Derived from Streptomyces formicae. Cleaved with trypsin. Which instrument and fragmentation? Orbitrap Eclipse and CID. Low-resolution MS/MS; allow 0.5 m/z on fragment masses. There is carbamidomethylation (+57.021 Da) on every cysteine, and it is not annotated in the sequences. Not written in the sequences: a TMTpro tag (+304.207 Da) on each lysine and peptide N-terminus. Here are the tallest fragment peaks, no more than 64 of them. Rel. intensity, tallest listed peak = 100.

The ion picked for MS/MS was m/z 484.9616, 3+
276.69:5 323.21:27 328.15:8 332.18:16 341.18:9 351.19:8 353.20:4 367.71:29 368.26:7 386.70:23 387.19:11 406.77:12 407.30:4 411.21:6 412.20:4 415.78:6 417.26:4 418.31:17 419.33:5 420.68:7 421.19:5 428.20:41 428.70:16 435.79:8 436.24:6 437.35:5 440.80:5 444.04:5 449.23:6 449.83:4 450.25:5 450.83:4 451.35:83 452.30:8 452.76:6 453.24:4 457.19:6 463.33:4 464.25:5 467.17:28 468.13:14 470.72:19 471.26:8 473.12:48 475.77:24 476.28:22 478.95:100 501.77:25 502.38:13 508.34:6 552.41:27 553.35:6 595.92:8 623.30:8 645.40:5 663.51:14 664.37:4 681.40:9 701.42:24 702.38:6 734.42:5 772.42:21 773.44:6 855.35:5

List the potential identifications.
LPWAETK
Confidence: 98%

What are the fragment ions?
478.95,precursor-H2O+++
451.35,y1
367.71,y4-H2O++
552.41,y2
501.77,b6++
701.42,b3
386.70,b4++
772.42,b4
418.31,b1
341.18,y3++
681.40,y3
452.30,y1 iso1
553.35,y2 iso1
702.38,b3 iso1
773.44,b4 iso1
419.33,b1 iso1

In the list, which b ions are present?
b1, b3, b4 and b6.